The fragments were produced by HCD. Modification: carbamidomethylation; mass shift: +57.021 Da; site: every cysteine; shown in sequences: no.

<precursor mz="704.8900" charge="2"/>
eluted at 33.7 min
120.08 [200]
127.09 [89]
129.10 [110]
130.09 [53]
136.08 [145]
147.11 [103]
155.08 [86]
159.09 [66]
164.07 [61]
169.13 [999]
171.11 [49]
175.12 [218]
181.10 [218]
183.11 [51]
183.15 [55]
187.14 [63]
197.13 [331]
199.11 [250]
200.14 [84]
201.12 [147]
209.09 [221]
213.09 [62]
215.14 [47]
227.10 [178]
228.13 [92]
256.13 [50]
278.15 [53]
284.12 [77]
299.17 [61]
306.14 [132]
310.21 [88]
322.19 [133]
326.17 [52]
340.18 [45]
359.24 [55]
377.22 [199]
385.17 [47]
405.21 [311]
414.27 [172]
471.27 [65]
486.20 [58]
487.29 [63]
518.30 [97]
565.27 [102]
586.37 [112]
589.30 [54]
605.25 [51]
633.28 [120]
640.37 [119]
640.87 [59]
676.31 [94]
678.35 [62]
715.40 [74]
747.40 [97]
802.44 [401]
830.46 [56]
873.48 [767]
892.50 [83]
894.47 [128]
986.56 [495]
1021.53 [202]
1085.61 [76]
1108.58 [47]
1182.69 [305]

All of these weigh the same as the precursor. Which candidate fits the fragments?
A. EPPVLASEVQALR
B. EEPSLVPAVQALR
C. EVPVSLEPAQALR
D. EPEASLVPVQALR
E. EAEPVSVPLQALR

A - EPPVLASEVQALR.

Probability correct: 90%
Ions assigned: 169.13: internal-PV-CO, 873.48: y8+, 986.56: y9+, 802.44: y7+, 197.13: internal-PV, 405.21: b4-H2O+, 1182.69: y11+, 199.11: a2+, 209.09: b2-H2O+, 175.12: y1+, 227.10: b2+, 306.14: b3-H2O+, 640.37: y12++, 586.37: y5+, 518.30: b5-H2O+, 228.13: internal-VQ, 310.21: internal-PVL, 200.14: internal-VQ-CO, 715.40: y6+, 487.29: y4+, 299.17: internal-VQA, 359.24: y3+